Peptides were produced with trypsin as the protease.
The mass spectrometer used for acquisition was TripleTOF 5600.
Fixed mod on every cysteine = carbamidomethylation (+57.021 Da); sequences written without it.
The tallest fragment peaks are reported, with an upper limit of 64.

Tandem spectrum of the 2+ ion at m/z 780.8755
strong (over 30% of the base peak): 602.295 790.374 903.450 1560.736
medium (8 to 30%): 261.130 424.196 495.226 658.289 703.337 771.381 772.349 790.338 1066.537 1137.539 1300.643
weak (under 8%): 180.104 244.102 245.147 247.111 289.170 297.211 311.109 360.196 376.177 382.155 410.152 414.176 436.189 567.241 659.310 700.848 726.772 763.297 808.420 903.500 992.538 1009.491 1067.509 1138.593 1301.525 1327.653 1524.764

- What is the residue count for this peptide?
  It contains 13 residues.

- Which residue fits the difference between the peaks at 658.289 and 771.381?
  Spacing 113.092 -> leucine or isoleucine (L/I), residue mass 113.084.

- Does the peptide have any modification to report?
  Yes, the peptide is modified: oxidation on M2.

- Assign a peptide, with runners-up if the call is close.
  LM[Oxidation]YAYISTPTDNR
Assignment confidence: confident

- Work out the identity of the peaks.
  y2 at 289.170 | y5 at 602.295 | y6 at 703.337 | y7 at 790.374 | y8 at 903.450 | y9 at 1066.537 | y10 at 1137.539 | y11 at 1300.643 | b2 at 261.130 | b3 at 424.196 | b4 at 495.226 | b5 at 658.289 | b6 at 771.381 | b3-64 at 360.196 | prec-17(2+) at 772.349 | internal M[Oxidation]Y at 311.109

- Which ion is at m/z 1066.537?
  m/z 1066.537 is identified as y9, representing the last 9 residues (YISTPTDNR), charge 1+.

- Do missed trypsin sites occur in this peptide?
  No missed sites.

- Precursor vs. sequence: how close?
  The calculated m/z equals 780.8718; accordingly, the error equals +4.8 ppm.